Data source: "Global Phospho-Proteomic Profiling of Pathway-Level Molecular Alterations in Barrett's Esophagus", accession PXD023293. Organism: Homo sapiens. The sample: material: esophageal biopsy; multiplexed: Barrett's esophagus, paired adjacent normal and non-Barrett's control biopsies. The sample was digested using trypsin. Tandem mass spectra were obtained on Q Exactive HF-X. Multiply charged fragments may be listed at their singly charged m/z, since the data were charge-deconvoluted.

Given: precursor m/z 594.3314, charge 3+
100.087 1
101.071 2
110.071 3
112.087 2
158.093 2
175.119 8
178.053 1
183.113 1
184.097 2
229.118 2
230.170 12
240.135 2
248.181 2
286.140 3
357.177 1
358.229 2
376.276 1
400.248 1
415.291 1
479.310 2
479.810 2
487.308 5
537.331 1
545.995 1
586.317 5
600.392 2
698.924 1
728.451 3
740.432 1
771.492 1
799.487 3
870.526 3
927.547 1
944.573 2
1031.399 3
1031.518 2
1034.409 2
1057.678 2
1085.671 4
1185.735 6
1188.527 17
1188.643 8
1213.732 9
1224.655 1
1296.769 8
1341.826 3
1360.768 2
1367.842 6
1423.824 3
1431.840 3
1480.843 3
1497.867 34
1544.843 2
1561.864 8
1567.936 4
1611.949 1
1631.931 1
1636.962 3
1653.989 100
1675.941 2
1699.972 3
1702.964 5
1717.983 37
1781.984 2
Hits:
* (+229.16)-QLK(+229.16)EQQM(+15.99)VM(+15.99)R	90%
Formula: C69[13C]8H135N19[15N]2O22S2
Mass error: -1.0 ppm
Intensity explained: 17%
Cleavages seen: 6 of 9
Observed mass: 1779.972 Da
Annotation: y_1 175.12 | b_1 358.23 | b_4++ 479.31 | b_5 1085.67 | b_6 1213.73 | b_7 1360.77 | y_1-NH3 158.09 | b_7-CH4SO 1296.77 | a_5 1057.68 | a_6 1185.74 | imm. Q 101.07 | imm. R-NH3 112.09 | whole tag 230.17 | b_4++ M+1 479.81